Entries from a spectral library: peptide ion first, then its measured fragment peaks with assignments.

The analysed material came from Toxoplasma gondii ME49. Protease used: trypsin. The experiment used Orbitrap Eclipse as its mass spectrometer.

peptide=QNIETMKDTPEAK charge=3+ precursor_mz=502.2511
<mz>104.053</mz><i>15</i> (imm M)
<mz>110.071</mz><i>24</i>
<mz>129.102</mz><i>100</i> (y1-H2O+)
<mz>130.087</mz><i>18</i> (y1-NH3+)
<mz>147.113</mz><i>36</i> (y1+)
<mz>173.128</mz><i>23</i>
<mz>175.119</mz><i>23</i>
<mz>187.144</mz><i>56</i>
<mz>200.139</mz><i>16</i> (y2-H2O+)
<mz>201.123</mz><i>16</i> (y2-NH3+)
<mz>215.139</mz><i>22</i>
<mz>218.150</mz><i>40</i> (y2+)
<mz>227.104</mz><i>16</i>
<mz>228.133</mz><i>18</i>
<mz>251.116</mz><i>17</i>
<mz>294.145</mz><i>30</i>
<mz>354.662</mz><i>20</i>
<mz>397.704</mz><i>15</i>
<mz>444.246</mz><i>34</i> (y4+)
<mz>481.776</mz><i>20</i>
<mz>496.243</mz><i>30</i> (prec-H2O+++)
<mz>510.755</mz><i>24</i> (y9++)
<mz>531.762</mz><i>36</i>
<mz>547.297</mz><i>30</i>
<mz>550.270</mz><i>19</i>
<mz>566.276</mz><i>26</i> (y10-H2O++)
<mz>575.277</mz><i>32</i> (y10++)
<mz>617.300</mz><i>26</i>
<mz>639.317</mz><i>15</i>
<mz>660.320</mz><i>36</i> (y6+)
<mz>670.806</mz><i>16</i> (b12-H2O++)
<mz>673.354</mz><i>18</i>
<mz>713.342</mz><i>22</i>
<mz>744.401</mz><i>44</i>
<mz>746.396</mz><i>26</i>
<mz>755.329</mz><i>18</i>
<mz>776.401</mz><i>37</i>
<mz>788.419</mz><i>26</i> (y7+)
<mz>803.402</mz><i>20</i>
<mz>866.425</mz><i>17</i>
Confidence in the match: firm, 99%

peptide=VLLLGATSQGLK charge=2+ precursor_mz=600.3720
<mz>86.096</mz><i>30</i> (imm L/I)
<mz>110.071</mz><i>9</i>
<mz>120.080</mz><i>18</i>
<mz>129.101</mz><i>28</i> (y1-H2O+)
<mz>136.075</mz><i>25</i>
<mz>147.112</mz><i>7</i> (y1+)
<mz>159.113</mz><i>6</i>
<mz>169.133</mz><i>11</i>
<mz>175.119</mz><i>7</i>
<mz>177.102</mz><i>6</i>
<mz>181.520</mz><i>17</i>
<mz>185.164</mz><i>34</i> (a2+)
<mz>197.128</mz><i>9</i>
<mz>199.180</mz><i>14</i> (int LL-CO)
<mz>200.139</mz><i>6</i>
<mz>213.159</mz><i>62</i> (b2+)
<mz>227.175</mz><i>8</i> (int LL)
<mz>249.159</mz><i>23</i>
<mz>277.154</mz><i>6</i>
<mz>281.222</mz><i>6</i>
<mz>317.217</mz><i>6</i> (y3+)
<mz>326.243</mz><i>27</i> (b3+)
<mz>532.310</mz><i>8</i> (y5+)
<mz>545.809</mz><i>8</i>
<mz>564.256</mz><i>10</i>
<mz>619.345</mz><i>11</i>
<mz>633.356</mz><i>8</i> (y6+)
<mz>667.871</mz><i>37</i>
<mz>704.396</mz><i>11</i> (y7+)
<mz>710.357</mz><i>5</i>
<mz>711.382</mz><i>16</i>
<mz>740.391</mz><i>6</i>
<mz>761.416</mz><i>100</i> (y8+)
<mz>764.405</mz><i>14</i>
<mz>774.399</mz><i>18</i>
<mz>818.451</mz><i>8</i>
<mz>845.433</mz><i>10</i>
<mz>874.499</mz><i>57</i> (y9+)
<mz>987.581</mz><i>41</i> (y10+)
<mz>1041.561</mz><i>7</i>
Confidence in the match: firm, 99%

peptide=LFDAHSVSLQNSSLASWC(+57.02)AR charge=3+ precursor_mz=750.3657
<mz>120.081</mz><i>21</i> (imm F)
<mz>159.092</mz><i>9</i> (imm W)
<mz>173.128</mz><i>18</i> (int SL-CO)
<mz>175.119</mz><i>14</i> (y1+)
<mz>201.123</mz><i>11</i> (int SL)
<mz>202.082</mz><i>9</i> (int NS)
<mz>233.165</mz><i>17</i> (a2+)
<mz>242.150</mz><i>9</i> (int LQ)
<mz>243.108</mz><i>9</i> (int QN)
<mz>389.162</mz><i>9</i> (y3-NH3+)
<mz>406.189</mz><i>22</i> (y3+)
<mz>584.288</mz><i>16</i> (b5+)
<mz>592.267</mz><i>34</i> (y4+)
<mz>606.805</mz><i>10</i> (b11++)
<mz>671.317</mz><i>15</i> (b6+)
<mz>676.329</mz><i>9</i>
<mz>679.300</mz><i>100</i> (y5+)
<mz>702.378</mz><i>10</i>
<mz>732.341</mz><i>11</i>
<mz>752.366</mz><i>20</i>
<mz>770.386</mz><i>19</i> (b7+)
<mz>838.412</mz><i>9</i>
<mz>839.406</mz><i>24</i> (b8-H2O+)
<mz>857.418</mz><i>25</i> (b8+)
<mz>863.421</mz><i>58</i> (y7+)
<mz>941.453</mz><i>13</i>
<mz>950.454</mz><i>66</i> (y8+)
<mz>952.480</mz><i>31</i>
<mz>968.510</mz><i>11</i>
<mz>970.503</mz><i>20</i> (b9+)
<mz>971.491</mz><i>10</i>
<mz>1012.486</mz><i>14</i>
<mz>1025.054</mz><i>19</i>
<mz>1037.487</mz><i>36</i> (y9+)
<mz>1098.563</mz><i>30</i> (b10+)
<mz>1134.527</mz><i>11</i>
<mz>1151.528</mz><i>44</i> (y10+)
<mz>1212.619</mz><i>11</i>
<mz>1288.604</mz><i>12</i>
<mz>1369.648</mz><i>9</i> (b13-NH3+)
Confidence in the match: firm, 99%

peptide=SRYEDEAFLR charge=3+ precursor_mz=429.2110
<mz>102.054</mz><i>24</i> (imm E)
<mz>110.071</mz><i>7</i>
<mz>120.080</mz><i>50</i> (imm F)
<mz>129.101</mz><i>14</i>
<mz>133.042</mz><i>7</i>
<mz>136.075</mz><i>35</i> (imm Y)
<mz>158.092</mz><i>9</i> (y1-NH3+)
<mz>169.097</mz><i>6</i>
<mz>175.119</mz><i>56</i> (y1+)
<mz>179.048</mz><i>15</i>
<mz>191.118</mz><i>7</i>
<mz>217.081</mz><i>11</i> (int ED-CO)
<mz>227.113</mz><i>27</i> (b2-NH3+)
<mz>233.165</mz><i>12</i>
<mz>244.140</mz><i>20</i> (b2+)
<mz>245.076</mz><i>8</i> (int ED)
<mz>249.160</mz><i>6</i>
<mz>266.080</mz><i>12</i>
<mz>271.176</mz><i>20</i> (y2-NH3+)
<mz>288.203</mz><i>49</i> (y2+)
<mz>298.139</mz><i>12</i>
<mz>379.211</mz><i>7</i> (a3+)
<mz>407.204</mz><i>13</i> (b3+)
<mz>418.249</mz><i>6</i> (y3-NH3+)
<mz>435.271</mz><i>100</i> (y3+)
<mz>506.309</mz><i>65</i> (y4+)
<mz>508.251</mz><i>16</i> (a4+)
<mz>536.246</mz><i>30</i> (b4+)
<mz>574.278</mz><i>7</i>
<mz>575.318</mz><i>6</i>
<mz>576.319</mz><i>8</i>
<mz>579.288</mz><i>11</i>
<mz>617.340</mz><i>13</i> (y5-H2O+)
<mz>633.264</mz><i>10</i> (b5-H2O+)
<mz>635.354</mz><i>16</i> (y5+)
<mz>651.273</mz><i>95</i> (b5+)
<mz>752.321</mz><i>18</i> (a6+)
<mz>762.302</mz><i>7</i> (b6-H2O+)
<mz>780.315</mz><i>46</i> (b6+)
<mz>851.350</mz><i>7</i> (b7+)
Confidence in the match: firm, 99%

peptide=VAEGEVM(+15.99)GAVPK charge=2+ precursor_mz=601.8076
<mz>110.071</mz><i>14</i>
<mz>129.102</mz><i>13</i> (y1-H2O+)
<mz>143.118</mz><i>55</i> (a2+)
<mz>147.113</mz><i>9</i> (y1+)
<mz>171.113</mz><i>77</i> (b2+)
<mz>173.092</mz><i>20</i> (int AE-CO)
<mz>201.086</mz><i>19</i> (int AE)
<mz>209.103</mz><i>10</i>
<mz>226.155</mz><i>10</i> (y2-H2O+)
<mz>244.166</mz><i>100</i> (y2+)
<mz>300.156</mz><i>12</i> (b3+)
<mz>343.235</mz><i>20</i> (y3+)
<mz>375.171</mz><i>9</i> (int VM(+15.99)GA)
<mz>397.171</mz><i>10</i>
<mz>471.292</mz><i>25</i> (y5+)
<mz>474.240</mz><i>12</i>
<mz>516.279</mz><i>40</i>
<mz>544.210</mz><i>10</i>
<mz>561.235</mz><i>10</i>
<mz>596.304</mz><i>10</i>
<mz>618.329</mz><i>30</i> (y6+)
<mz>653.399</mz><i>15</i> (y7-CH4SO+)
<mz>660.303</mz><i>12</i>
<mz>672.269</mz><i>10</i>
<mz>690.282</mz><i>9</i>
<mz>717.397</mz><i>38</i> (y7+)
<mz>765.406</mz><i>9</i>
<mz>771.334</mz><i>9</i> (b8-H2O+)
<mz>789.339</mz><i>17</i> (b8+)
<mz>822.908</mz><i>14</i>
<mz>839.466</mz><i>25</i> (y9-CH4SO+)
<mz>846.442</mz><i>11</i> (y8+)
<mz>855.424</mz><i>28</i>
<mz>860.392</mz><i>18</i> (b9+)
<mz>903.463</mz><i>74</i> (y9+)
<mz>968.503</mz><i>22</i> (y10-CH4SO+)
<mz>994.532</mz><i>12</i>
<mz>1032.505</mz><i>57</i> (y10+)
<mz>1039.543</mz><i>15</i> (y11-CH4SO+)
<mz>1103.537</mz><i>29</i> (y11+)
Confidence in the match: firm, 99%